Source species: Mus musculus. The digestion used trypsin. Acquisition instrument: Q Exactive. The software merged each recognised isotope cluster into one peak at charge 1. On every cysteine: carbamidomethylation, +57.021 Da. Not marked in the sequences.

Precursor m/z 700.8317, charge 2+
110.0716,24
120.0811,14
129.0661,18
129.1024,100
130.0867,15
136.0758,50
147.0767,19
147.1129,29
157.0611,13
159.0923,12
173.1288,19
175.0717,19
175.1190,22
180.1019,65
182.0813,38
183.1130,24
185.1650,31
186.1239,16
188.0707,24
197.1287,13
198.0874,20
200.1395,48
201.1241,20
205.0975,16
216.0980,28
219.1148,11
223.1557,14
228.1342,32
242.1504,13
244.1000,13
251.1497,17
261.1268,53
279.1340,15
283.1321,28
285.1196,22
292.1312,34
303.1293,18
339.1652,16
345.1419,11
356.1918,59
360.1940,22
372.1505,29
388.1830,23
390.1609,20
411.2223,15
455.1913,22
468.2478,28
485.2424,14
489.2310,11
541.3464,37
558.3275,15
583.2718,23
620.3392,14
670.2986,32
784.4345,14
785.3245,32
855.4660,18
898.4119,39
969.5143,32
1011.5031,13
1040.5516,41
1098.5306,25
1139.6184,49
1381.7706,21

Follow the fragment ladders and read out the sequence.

The precursor's neutral mass is 1399.649 Da, given m/z 700.8317 and charge 2+.

From a start of water plus a proton (19.018), the y ions read from the C-terminal end:
y1 182.0813: +163.0635 = Y
y2 283.1321: +101.0508 = T
y3 411.2223: +128.0902 = K
y4 468.2478: +57.0255 = G
y5 583.2718: +115.0240 = D
y6 670.2986: +87.0268 = S
y7 785.3245: +115.0259 = D
y8 898.4119: +113.0874 = L/I
y9 1011.5031: +113.0912 = L/I
y10 1098.5306: +87.0275 = S
Interval from the last y ion to the full peptide (MH+): 302.13 = a gap (residues unknown)

With a proton (1.007) as the starting point, the b ladder from the N-terminus reads:
b2 175.0717: +174.0644 = possibly S + S
b3 303.1293: +128.0576 = Q
b4 390.1609: +87.0316 = S

Sequence with mass gaps: <174.0644>QSLLDSDGKTY. L stands for leucine or isoleucine, which have the same mass.

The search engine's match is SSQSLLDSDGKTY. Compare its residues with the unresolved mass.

- SS: calculated 174.064, observed 174.0644
The whole peptide comes to 1399.647 Da, against 1399.649 measured.

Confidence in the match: very high, 99%
Identified fragments: 136.0758 -> imm(Y), 147.0767 -> a2, 157.0611 -> b2-H2O, 175.0717 -> b2, 182.0813 -> y1, 283.1321 -> y2, 285.1196 -> b3-H2O, 303.1293 -> b3, 372.1505 -> b4-H2O, 388.1830 -> internal SDGK, 390.1609 -> b4, 411.2223 -> y3, 468.2478 -> y4, 485.2424 -> b5-H2O, 583.2718 -> y5, 670.2986 -> y6, 785.3245 -> y7, 898.4119 -> y8, 1011.5031 -> y9, 1098.5306 -> y10